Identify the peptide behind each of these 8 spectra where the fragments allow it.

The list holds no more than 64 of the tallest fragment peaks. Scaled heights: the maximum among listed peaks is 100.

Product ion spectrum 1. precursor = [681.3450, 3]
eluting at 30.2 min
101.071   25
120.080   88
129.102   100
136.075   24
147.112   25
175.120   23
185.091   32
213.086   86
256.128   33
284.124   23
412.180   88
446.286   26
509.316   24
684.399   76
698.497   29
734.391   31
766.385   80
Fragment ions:
y1 +R: 175.120
y6: 684.399
y14^2: 766.385
b2 +[+26.0157]-EG: 213.086
b3 +A: 284.124
b4 +Q: 412.180
y14-CH4SO^2: 734.391
a2: 185.091
a3: 256.128
Q immonium: 101.071
Putative peptide: [+26.0157]-EGAQVTGLDM[+15.9949]GKEPLEVAR - uncertain
Measured neutral mass: 2041.013 Da

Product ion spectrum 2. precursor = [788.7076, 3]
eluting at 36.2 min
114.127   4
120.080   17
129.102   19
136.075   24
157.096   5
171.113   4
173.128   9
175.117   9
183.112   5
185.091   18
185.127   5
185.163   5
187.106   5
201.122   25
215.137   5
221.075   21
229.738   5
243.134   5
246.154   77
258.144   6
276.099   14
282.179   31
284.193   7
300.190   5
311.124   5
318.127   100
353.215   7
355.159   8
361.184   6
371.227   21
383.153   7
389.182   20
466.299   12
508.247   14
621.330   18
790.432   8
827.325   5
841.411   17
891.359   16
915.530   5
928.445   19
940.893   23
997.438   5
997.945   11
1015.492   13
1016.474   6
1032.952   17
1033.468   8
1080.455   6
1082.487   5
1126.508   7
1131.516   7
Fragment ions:
y1 +R: 175.117
y2 +A: 246.154
y3 +D: 361.184
y4 +F: 508.247
y5 +I: 621.330
y7 +GY: 841.411
y8 +S: 928.445
y9 +S: 1015.492
y15^2: 827.325
y16^2 +Q: 891.359
y17^2 +V: 940.893
y18^2 +L: 997.438
y19^2 +A: 1032.952
y20^2 +V: 1082.487
b2 +LS: 201.122
b3 +V: 300.190
b4 +A: 371.227
b2-H2O: 183.112
b3-H2O: 282.179
b4-H2O: 353.215
b5-H2O: 466.299
a2: 173.128
internal VA: 171.113
internal AL: 185.127
internal SV: 187.106
internal SVA: 258.144
internal VAL: 284.193
F immonium: 120.080
Y immonium: 136.075
y18^2 isotope: 997.945
Putative peptide: LSVALVQDGDNTNSSGYIFDAR plus a sodium ion in place of a proton (+21.982 Da), site not determined - probable
Measured neutral mass: 2363.101 Da

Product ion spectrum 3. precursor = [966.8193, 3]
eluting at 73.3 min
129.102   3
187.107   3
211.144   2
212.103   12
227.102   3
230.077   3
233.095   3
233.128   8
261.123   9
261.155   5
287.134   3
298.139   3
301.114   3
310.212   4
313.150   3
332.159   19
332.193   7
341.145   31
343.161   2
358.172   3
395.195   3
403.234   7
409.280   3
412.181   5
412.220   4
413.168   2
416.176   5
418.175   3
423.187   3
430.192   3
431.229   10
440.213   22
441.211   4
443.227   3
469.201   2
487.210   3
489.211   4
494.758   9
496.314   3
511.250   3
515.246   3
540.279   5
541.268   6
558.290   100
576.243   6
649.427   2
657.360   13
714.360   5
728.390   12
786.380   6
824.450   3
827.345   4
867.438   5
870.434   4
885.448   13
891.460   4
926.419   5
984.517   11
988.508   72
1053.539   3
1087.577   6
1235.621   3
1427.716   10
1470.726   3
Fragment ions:
y2 +NK: 261.155
y3 +A: 332.193
y5 +PE: 558.290
y6 +V: 657.360
y7 +A: 728.390
y8 +Y: 891.460
y9 +P: 988.508
y9^2: 494.758
y10 +V: 1087.577
y13 +PNE: 1427.716
y13^2: 714.360
b2 +MT: 233.095
b4 +GQ: 418.175
b5 +A: 489.211
b6 +S: 576.243
b8 +PL: 786.380
b9 +V: 885.448
b10 +V: 984.517
b15: 1470.726
y1-H2O: 129.102
y4-H2O: 443.227
y5-H2O: 540.279
b9-H2O: 867.438
b11-H2O: 1053.539
internal VS: 187.107
internal PL: 211.144
internal PN: 212.103
internal PE: 227.102
internal ND: 230.077
internal PY-CO: 233.128
internal PY: 261.123
internal TGQ: 287.134
internal PEA: 298.139
internal NDA: 301.114
internal PLV: 310.212
internal PYA: 332.159
internal PNE: 341.145
internal NEV: 343.161
internal TGQA: 358.172
internal PLVV: 409.280
internal APNE: 412.181
internal SVND: 416.176
internal VPYA: 431.229
internal PNEV: 440.213
internal PLVVS: 496.314
Putative peptide: MTGQASPLVVSVNDAPNEVPYAVPEANK picked at isotope +1 - secure
Modified residues: none
Measured neutral mass: 2897.436 Da (M+1 peak)

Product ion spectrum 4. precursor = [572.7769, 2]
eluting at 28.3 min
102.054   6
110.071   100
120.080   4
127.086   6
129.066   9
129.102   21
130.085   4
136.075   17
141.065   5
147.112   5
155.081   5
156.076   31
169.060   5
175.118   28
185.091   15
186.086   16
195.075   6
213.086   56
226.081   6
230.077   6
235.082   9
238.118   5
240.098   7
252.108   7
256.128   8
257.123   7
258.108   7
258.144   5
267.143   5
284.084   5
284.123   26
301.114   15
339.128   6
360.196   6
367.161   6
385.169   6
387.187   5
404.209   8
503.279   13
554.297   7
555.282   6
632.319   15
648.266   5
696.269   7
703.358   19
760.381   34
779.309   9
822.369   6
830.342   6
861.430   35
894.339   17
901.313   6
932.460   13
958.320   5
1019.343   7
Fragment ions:
y1 +K: 147.112
y3 +QE: 404.209
y4 +V: 503.279
y5 +E: 632.319
y6 +A: 703.358
y7 +G: 760.381
y8 +T: 861.430
y9 +A: 932.460
b2 +[+26.0157]-EG: 213.086
b3 +A: 284.123
b4 +T: 385.169
y1-H2O: 129.102
y1-NH3: 130.085
y2-H2O: 258.144
y3-NH3: 387.187
b2-H2O: 195.075
b4-H2O: 367.161
a2: 185.091
a3: 256.128
internal GAE-H2O: 240.098
internal GAE: 258.108
E immonium: 102.054
Putative peptide: [+26.0157]-EGATGAEVQEK - probable
Modified residues: an acetaldehyde adduct on the N-terminus
Measured neutral mass: 1143.539 Da

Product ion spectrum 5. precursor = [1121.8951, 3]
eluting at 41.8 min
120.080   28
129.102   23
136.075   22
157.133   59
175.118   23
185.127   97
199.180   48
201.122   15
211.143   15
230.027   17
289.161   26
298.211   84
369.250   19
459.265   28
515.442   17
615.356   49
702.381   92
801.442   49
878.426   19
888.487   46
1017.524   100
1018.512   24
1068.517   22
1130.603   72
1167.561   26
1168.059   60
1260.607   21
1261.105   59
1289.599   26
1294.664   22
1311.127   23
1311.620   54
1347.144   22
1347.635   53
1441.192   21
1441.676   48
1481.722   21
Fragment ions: none made
Putative peptide: no confident match
Measured neutral mass: 3362.663 Da

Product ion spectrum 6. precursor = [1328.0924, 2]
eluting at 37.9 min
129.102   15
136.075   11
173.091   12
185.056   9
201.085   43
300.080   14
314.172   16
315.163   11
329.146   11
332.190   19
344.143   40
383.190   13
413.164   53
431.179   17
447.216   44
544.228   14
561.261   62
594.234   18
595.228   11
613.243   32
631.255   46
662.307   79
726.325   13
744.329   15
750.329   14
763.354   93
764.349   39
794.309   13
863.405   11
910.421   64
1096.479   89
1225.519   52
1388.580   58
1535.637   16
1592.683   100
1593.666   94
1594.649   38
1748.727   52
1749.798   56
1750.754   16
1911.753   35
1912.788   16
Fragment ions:
y3 +QGK: 332.190
y4 +D: 447.216
y5 +N: 561.261
y6 +T: 662.307
y7 +T: 763.354
y8 +F: 910.421
y10 +GE: 1096.479
y11 +E: 1225.519
y12 +Y: 1388.580
y13 +F: 1535.637
y14 +G: 1592.683
b2 +AE: 201.085
b3 +I: 314.172
b5 +N[+0.9840]D: 544.228
b6 +S: 631.255
b7 +L: 744.329
y1-H2O: 129.102
y3-NH3: 315.163
b6-H2O: 613.243
b7-H2O: 726.325
a2: 173.091
internal IN[+0.9840]D: 344.143
Y immonium: 136.075
Putative peptide: AEIN[+0.9840]DSLYGVGFYEGEFTTNDQGK - probable
Modified residues: deamidation on N4
Measured neutral mass: 2654.170 Da

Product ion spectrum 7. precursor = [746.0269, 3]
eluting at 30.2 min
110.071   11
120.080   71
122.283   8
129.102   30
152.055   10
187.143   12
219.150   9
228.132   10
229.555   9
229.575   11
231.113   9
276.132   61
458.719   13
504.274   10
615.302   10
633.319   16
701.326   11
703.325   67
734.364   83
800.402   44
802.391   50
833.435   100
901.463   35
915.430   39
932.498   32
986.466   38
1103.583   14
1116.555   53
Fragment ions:
y5: 504.274
y6 +E: 633.319
y7 +T: 734.364
y8 +V: 833.435
y9 +V: 932.498
y11 +GN: 1103.583
b6: 701.326
b7 +V: 800.402
b8 +D: 915.430
b9 +A: 986.466
b15^2: 802.391
y1-H2O: 129.102
y6-H2O: 615.302
F immonium: 120.080
Putative peptide: [+26.0157]-FADRNAVDAM[+15.9949]GNVVTETNAAK - favoured
Measured neutral mass: 2235.059 Da

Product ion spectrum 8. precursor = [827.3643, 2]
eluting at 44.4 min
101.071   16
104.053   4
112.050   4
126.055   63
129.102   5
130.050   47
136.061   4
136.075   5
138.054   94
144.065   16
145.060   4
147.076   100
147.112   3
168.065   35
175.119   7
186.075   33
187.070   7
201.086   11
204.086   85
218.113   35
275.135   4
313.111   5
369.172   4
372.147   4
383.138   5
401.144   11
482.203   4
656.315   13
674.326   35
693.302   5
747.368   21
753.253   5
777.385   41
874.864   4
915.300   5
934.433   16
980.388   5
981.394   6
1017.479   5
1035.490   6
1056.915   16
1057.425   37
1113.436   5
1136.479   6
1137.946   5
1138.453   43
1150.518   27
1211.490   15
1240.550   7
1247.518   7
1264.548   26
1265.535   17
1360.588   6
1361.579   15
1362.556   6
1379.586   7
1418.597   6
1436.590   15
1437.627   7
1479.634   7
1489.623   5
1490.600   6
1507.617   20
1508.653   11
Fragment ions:
y1 +Q: 147.076
y2 +A: 218.113
y3 +G: 275.135
y9: 980.388
y10 +R: 1136.479
b2 +EG: 187.070
b6: 674.326
b8 +PY: 934.433
b9 +T: 1035.490
b10 +D: 1150.518
b11 +N[+0.9840]: 1265.535
b12 +N: 1379.586
b13 +G: 1436.590
y1-NH3: 130.050
y2-NH3: 201.086
y4-NH3: 372.147
b4-H2O: 401.144
b6-H2O: 656.315
b9-H2O: 1017.479
b11-H2O: 1247.518
b12-H2O: 1361.579
b12-NH3: 1362.556
b13-H2O: 1418.597
b14-H2O: 1489.623
b14-NH3: 1490.600
Q immonium: 101.071
M immonium: 104.053
Y immonium: 136.075
y9 isotope: 981.394
Putative peptide: EGMTVRPYTDN[+0.9840]NGAQ - uncertain; or EGMTVRPYTDNN[+0.9840]GAQ - uncertain
Too few site-determining ions to place the modification firmly.
Measured neutral mass: 1652.714 Da

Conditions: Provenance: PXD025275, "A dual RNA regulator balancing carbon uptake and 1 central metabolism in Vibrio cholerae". Sample source (organism): Vibrio cholerae O1 biovar El Tor str. N16961. Conditions of this sample: material: cell lysate immunoprecipitate; genotype: wild type with empty vector control; treatment: anti-FLAG pull-down; medium: LB; time: mid-log phase. enzyme=trypsin. Run on Q Exactive Plus, fragmented with HCD.